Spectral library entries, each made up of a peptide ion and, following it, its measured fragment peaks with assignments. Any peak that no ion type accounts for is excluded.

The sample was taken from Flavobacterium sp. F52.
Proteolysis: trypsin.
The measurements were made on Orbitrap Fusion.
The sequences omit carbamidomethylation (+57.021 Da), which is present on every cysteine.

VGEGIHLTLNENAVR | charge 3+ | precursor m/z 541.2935
[916.474:11.2] y(8)
[761.898:100.0] y(14)++
[753.389:19.9] y(14)-NH3++
[752.890:7.7] y(14)-H2O++
[733.389:30.5] y(13)++
[702.349:13.6] y(6)
[588.311:10.4] y(5)
[583.812:14.2] y(10)++
[535.619:7.8] precursor-NH3+++
[345.223:7.8] y(3)
Confidence: very high

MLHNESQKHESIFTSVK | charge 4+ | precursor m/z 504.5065
[1047.548:12.9] y(9)
[817.407:23.9] y(14)++
[781.443:22.8] y(7)
[718.338:19.8] b(12)++ M+1
[717.842:12.9] b(12)++
[694.413:13.3] y(6)
[661.301:32.0] b(11)++
[652.790:17.3] b(11)-NH3++
[643.836:16.2] y(11)-NH3++
[628.651:20.0] y(16)+++
[625.271:15.0] b(5)
[590.961:24.9] y(15)+++
[581.325:100.0] y(5)
[563.317:16.1] y(5)-H2O
[544.757:20.2] b(9)-NH3++
[524.269:21.9] y(9)++
[434.259:78.8] y(4)
[333.213:33.9] y(3)
Confidence: very high

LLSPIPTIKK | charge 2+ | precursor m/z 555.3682
[996.644:4.1] y(9)
[883.557:93.8] y(8)
[865.550:4.6] y(8)-H2O
[796.525:71.2] y(7)
[699.476:9.9] y(6)
[650.424:3.4] PIPTIK internal
[586.389:100.0] y(5)
[568.379:5.1] y(5)-H2O
[546.362:8.3] precursor-H2O++
[522.326:2.5] PIPTI internal
[498.825:7.1] y(9)++
[489.819:5.1] y(9)-H2O++
[489.336:2.5] y(4)
[442.282:18.5] y(8)++
[440.285:7.0] PTIK internal
[433.274:12.4] y(8)-H2O++
[398.768:15.3] y(7)++
[388.297:2.5] y(3)
[314.208:10.3] b(3)
[298.174:2.6] LSP internal
[275.207:3.4] y(2)
[199.182:2.7] a(2)
Confidence: very high

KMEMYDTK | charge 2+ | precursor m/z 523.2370
[917.372:87.3] y(7)
[899.360:14.5] b(7)
[798.314:67.9] b(6)
[786.327:100.0] y(6)
[781.286:9.3] b(6)-NH3
[683.285:8.4] b(5)
[657.287:43.4] y(5)
[655.293:13.1] a(5)
[526.247:38.0] y(4)
[520.227:13.1] b(4)
[514.725:50.1] precursor-NH3++
[514.227:12.3] precursor-H2O++
[508.237:9.2] y(4)-H2O
[392.129:7.3] MEM internal
[389.184:9.4] b(3)
[372.160:15.0] b(3)-NH3
[371.173:6.9] b(3)-H2O
[363.186:13.8] y(3)
[361.197:7.2] a(3)
[248.160:36.7] y(2)
Confidence: very high

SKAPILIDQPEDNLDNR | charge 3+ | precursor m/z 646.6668
[972.435:100.0] y(8)
[966.558:33.8] b(9)
[875.380:26.4] y(7)
[861.931:4.8] y(15)++
[838.498:24.7] b(8)
[826.417:6.8] y(14)++
[746.340:66.9] y(6)
[723.474:37.5] b(7)
[721.352:6.0] y(12)++
[712.836:8.7] y(12)-NH3++
[705.465:4.7] b(7)-H2O
[684.277:5.6] PEDNLD internal
[664.806:12.8] y(11)++
[655.797:4.0] y(11)-H2O++
[640.994:5.8] precursor-NH3+++
[631.311:21.4] y(5)
[610.390:88.4] b(6)
[608.263:3.7] y(10)++
[599.747:9.7] y(10)-NH3++
[593.360:4.3] b(6)-NH3
[592.379:4.4] b(6)-H2O
[582.395:6.3] a(6)
[552.337:5.0] PILID internal
[550.747:7.3] y(9)++
[541.743:15.2] y(9)-H2O++
[517.273:4.9] y(4)
[497.311:33.3] b(5)
[486.721:90.8] y(8)++
[477.715:13.1] y(8)-H2O++
[404.187:18.3] y(3)
[395.262:5.6] APIL internal
[357.178:7.2] IDQ internal
[324.225:3.7] PIL internal
[289.163:9.7] y(2)
[287.169:4.9] b(3)
[269.162:4.7] b(3)-H2O
[244.094:6.2] DQ internal
Confidence: very high